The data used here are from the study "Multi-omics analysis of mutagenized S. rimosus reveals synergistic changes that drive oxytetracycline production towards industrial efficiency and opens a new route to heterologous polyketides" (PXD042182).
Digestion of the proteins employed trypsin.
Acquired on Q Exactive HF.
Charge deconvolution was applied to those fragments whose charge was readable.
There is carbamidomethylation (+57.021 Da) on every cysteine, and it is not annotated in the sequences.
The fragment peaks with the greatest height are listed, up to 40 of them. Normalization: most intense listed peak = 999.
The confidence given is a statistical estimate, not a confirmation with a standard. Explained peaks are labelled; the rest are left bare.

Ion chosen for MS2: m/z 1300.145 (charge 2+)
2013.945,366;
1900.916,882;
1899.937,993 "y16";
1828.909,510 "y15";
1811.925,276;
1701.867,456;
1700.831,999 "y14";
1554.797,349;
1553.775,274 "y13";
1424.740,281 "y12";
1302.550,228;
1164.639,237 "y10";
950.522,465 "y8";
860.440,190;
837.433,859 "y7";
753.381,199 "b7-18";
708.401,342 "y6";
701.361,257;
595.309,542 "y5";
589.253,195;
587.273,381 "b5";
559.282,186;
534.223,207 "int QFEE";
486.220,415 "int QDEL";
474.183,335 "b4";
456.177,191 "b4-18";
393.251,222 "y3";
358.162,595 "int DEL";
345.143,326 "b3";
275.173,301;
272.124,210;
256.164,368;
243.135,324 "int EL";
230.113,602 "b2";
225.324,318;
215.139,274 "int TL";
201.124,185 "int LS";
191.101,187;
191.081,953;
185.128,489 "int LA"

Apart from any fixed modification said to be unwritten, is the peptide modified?
No, none.

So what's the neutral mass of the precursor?
First m/z − 1.00728, then × 2: 2598.275 Da.

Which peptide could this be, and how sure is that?
TQDELLAQFEEMTLIELSDFVK
Probability correct: 99%

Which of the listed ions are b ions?
b2, b3, b4 and b5.

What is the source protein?
Large ribosomal subunit protein bL12 (rplL, A0ABY3Z4W8), residues 5 to 26.